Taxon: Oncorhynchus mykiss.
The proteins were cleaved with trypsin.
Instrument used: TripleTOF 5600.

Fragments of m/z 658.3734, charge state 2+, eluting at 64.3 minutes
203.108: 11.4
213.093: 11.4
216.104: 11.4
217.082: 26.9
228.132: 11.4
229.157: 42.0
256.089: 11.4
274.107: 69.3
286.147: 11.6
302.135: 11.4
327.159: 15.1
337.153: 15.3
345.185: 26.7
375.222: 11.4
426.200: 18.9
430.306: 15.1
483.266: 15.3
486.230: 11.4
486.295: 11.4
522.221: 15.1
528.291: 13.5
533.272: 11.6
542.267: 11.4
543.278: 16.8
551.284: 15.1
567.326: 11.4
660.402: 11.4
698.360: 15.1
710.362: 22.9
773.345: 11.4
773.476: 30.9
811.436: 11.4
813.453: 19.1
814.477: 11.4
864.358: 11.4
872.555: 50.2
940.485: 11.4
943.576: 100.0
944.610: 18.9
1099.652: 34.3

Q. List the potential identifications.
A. SEGVAVITEALVK - 99%

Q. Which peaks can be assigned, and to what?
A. 217.082: b2 | 229.157: y2-17 | 256.089: b3-18 | 274.107: b3 | 302.135: internal-TEA | 426.200: b5-18 | 430.306: y4 | 543.278: b6 | 660.402: y6 | 773.476: y7 | 872.555: y8 | 943.576: y9 | 1099.652: y11

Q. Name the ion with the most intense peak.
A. Ion y9 is the peak at m/z 943.576: the last 9 residues (AVITEALVK), charge 1+.

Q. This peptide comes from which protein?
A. Apoptosis-inducing factor 1, mitochondrial (aifm1, A0A8C7WGR4), residues 505 to 517; number of other genes with the same peptide: 1.

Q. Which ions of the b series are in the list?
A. b2, b3 and b6.